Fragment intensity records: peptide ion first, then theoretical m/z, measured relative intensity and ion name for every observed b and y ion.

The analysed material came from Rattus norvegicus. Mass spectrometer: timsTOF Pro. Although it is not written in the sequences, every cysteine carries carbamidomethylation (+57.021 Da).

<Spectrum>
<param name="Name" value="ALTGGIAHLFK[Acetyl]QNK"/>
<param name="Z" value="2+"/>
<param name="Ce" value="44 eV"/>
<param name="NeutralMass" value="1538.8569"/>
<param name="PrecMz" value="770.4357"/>
<x>261.156 286.176 389.214 400.219 513.303 559.320 584.340 706.388 721.399 819.472 834.483 956.531 981.552 1027.568 1140.652 1151.657 1197.674 1254.695 1355.743</x>
<h>100.0 57.4 29.5 61.2 76.0 87.5 27.9 54.1 43.7 60.1 43.7 63.9 27.9 38.3 5.5 26.8 41.0 25.7 35.0</h>
<assignment>"y2" "b3" "y3" "b5" "b6" "y4" "b7" "y5" "b8" "y6" "b9" "y7" "b10" "y8" "y9" "b11" "y10" "y11" "y12"</assignment>
</Spectrum>

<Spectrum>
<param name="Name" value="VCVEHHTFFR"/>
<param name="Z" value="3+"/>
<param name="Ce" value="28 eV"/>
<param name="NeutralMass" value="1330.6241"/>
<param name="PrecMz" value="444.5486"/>
<x>260.106 322.187 354.185 359.175 422.714 469.256 487.236 488.217 536.770 570.303 616.785 625.276 707.362 844.421 973.464 1072.532</x>
<h>20.4 20.9 21.2 13.8 45.2 60.6 24.5 12.8 23.8 76.7 65.0 7.3 100.0 32.9 24.6 7.3</h>
<assignment>"b2" "y2" "y5²⁺" "b3" "y6²⁺" "y3" "y7²⁺" "b4" "y8²⁺" "y4" "y9²⁺" "b5" "y5" "y6" "y7" "y8"</assignment>
</Spectrum>

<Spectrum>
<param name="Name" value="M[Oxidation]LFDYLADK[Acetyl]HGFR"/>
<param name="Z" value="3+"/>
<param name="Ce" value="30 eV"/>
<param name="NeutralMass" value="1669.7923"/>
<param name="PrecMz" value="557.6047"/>
<x>343.690 379.209 408.195 436.722 493.264 516.268 523.222 574.796 632.309 686.373 705.844 762.386 799.370 801.400 872.437 985.521 1148.585</x>
<h>70.6 58.1 44.7 65.2 84.8 61.6 42.8 83.9 50.9 51.8 66.1 100.0 22.3 82.1 50.0 26.8 17.0</h>
<assignment>"y5²⁺" "y3" "b3" "y7²⁺" "y8²⁺" "y4" "b4" "y9²⁺" "y10²⁺" "y5" "y11²⁺" "y12²⁺" "b6" "y6" "y7" "y8" "y9"</assignment>
</Spectrum>

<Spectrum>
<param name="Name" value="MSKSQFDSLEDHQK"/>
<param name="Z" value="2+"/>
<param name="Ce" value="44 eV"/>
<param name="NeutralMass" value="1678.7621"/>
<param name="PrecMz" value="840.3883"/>
<x>219.080 412.230 527.257 656.300 856.416 971.443 1118.511 1246.570 1333.602 1405.605 1548.729</x>
<h>95.6 92.6 92.6 100.0 91.2 70.6 61.8 61.8 33.8 42.7 57.4</h>
<assignment>"b2" "y3" "y4" "y5" "y7" "y8" "y9" "y10" "y11" "b12" "y13"</assignment>
</Spectrum>

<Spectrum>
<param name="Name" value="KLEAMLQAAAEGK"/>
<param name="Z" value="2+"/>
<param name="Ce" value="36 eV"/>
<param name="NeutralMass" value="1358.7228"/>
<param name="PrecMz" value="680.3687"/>
<x>204.134 333.177 404.214 442.266 546.288 573.307 674.347 686.391 787.431 814.449 885.486 918.471 956.523 989.508 1118.551 1156.603 1231.635</x>
<h>44.9 64.2 34.9 34.9 71.6 71.6 100.0 49.5 89.9 40.4 20.2 23.9 55.0 36.7 8.3 33.0 25.7</h>
<assignment>"y2" "y3" "y4" "b4" "y6" "b5" "y7" "b6" "y8" "b7" "b8" "y9" "b9" "y10" "y11" "b11" "y12"</assignment>
</Spectrum>

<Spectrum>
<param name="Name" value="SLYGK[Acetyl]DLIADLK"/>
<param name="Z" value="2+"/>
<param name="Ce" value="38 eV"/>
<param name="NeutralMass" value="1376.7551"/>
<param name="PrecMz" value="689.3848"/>
<x>260.197 364.187 375.224 446.261 559.345 591.314 672.429 706.341 787.456 819.425 932.509 957.562 1003.546 1014.583 1118.573 1177.646</x>
<h>59.2 12.2 86.7 95.9 73.5 62.3 77.5 55.1 100.0 24.5 65.3 77.5 69.4 78.6 46.9 91.8</h>
<assignment>"y2" "b3" "y3" "y4" "y5" "b5" "y6" "b6" "y7" "b7" "b8" "y8" "b9" "y9" "b10" "y10"</assignment>
</Spectrum>

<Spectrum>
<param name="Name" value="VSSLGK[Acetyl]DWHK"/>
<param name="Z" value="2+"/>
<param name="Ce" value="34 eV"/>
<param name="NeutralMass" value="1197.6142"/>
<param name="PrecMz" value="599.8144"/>
<x>274.140 284.172 387.224 444.245 470.251 585.278 614.351 729.378 755.383 812.405 915.457 925.489 1012.521 1052.516 1099.553</x>
<h>12.5 15.1 11.4 2.9 23.1 39.1 5.3 7.0 31.0 100.0 5.1 27.5 27.3 5.3 30.7</h>
<assignment>"b3" "y2" "b4" "b5" "y3" "y4" "b6" "b7" "y5" "y6" "b8" "y7" "y8" "b9" "y9"</assignment>
</Spectrum>

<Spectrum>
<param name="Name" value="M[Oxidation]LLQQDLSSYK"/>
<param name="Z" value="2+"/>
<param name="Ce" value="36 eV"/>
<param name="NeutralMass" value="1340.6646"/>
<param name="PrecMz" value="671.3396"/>
<x>261.127 374.211 397.208 484.240 502.269 712.351 745.355 840.410 968.468 1081.552 1194.636</x>
<h>63.6 38.2 71.8 72.7 100.0 77.3 78.2 34.5 59.1 45.5 68.2</h>
<assignment>"b2" "b3" "y3" "y4" "b4" "y6" "b6" "y7" "y8" "y9" "y10"</assignment>
</Spectrum>

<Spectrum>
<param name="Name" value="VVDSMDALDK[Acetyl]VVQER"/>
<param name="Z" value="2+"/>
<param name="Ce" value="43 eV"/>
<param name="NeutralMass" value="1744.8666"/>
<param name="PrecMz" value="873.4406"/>
<x>199.144 304.162 314.171 401.203 432.220 531.289 532.244 630.357 647.271 718.308 800.462 831.392 915.489 946.419 1028.573 1099.611 1116.524 1214.638 1215.593 1314.661 1345.678 1432.710 1442.720 1547.737</x>
<h>20.9 56.5 26.2 33.9 55.9 100.0 13.8 49.6 55.9 24.2 54.8 14.1 75.8 22.3 28.9 35.8 31.1 56.2 17.6 10.2 11.0 16.0 21.5 13.0</h>
<assignment>"b2" "y2" "b3" "b4" "y3" "y4" "b5" "y5" "b6" "b7" "y6" "b8" "y7" "b9" "y8" "y9" "b10" "y10" "b11" "b12" "y11" "y12" "b13" "y13"</assignment>
</Spectrum>

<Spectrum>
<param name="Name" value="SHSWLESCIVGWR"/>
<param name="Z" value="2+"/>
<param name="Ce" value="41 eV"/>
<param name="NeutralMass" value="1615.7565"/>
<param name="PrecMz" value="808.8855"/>
<x>225.098 312.130 498.210 517.288 611.294 740.336 790.403 877.435 987.399 1006.477 1100.483 1119.562 1199.551 1305.641 1392.673</x>
<h>100.0 39.2 54.5 8.4 42.0 60.2 56.0 43.4 33.6 60.8 24.5 26.6 28.0 36.4 25.9</h>
<assignment>"b2" "b3" "b4" "y4" "b5" "b6" "y6" "y7" "b8" "y8" "b9" "y9" "b10" "y10" "y11"</assignment>
</Spectrum>

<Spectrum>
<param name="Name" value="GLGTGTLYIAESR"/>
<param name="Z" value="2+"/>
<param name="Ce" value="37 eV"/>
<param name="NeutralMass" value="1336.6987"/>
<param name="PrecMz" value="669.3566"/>
<x>262.151 329.182 391.194 462.231 487.251 575.315 738.378 763.398 851.462 952.510 1009.531 1076.562 1110.579 1167.600</x>
<h>71.3 64.4 35.6 69.6 20.9 100.0 66.9 45.2 50.4 11.3 25.2 33.0 9.6 40.0</h>
<assignment>"y2" "b4" "y3" "y4" "b6" "y5" "y6" "b8" "y7" "y8" "y9" "b11" "y10" "y11"</assignment>
</Spectrum>

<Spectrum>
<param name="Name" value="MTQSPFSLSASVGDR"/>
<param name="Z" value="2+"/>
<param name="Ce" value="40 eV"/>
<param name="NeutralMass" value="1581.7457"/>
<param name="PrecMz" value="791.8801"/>
<x>361.154 448.186 533.268 545.239 604.305 691.337 779.339 804.421 892.423 1135.574 1222.606</x>
<h>52.9 96.1 10.6 10.6 72.1 18.3 44.2 67.3 27.9 100.0 9.6</h>
<assignment>"b3" "b4" "y5" "b5" "y6" "y7" "b7" "y8" "b8" "y11" "y12"</assignment>
</Spectrum>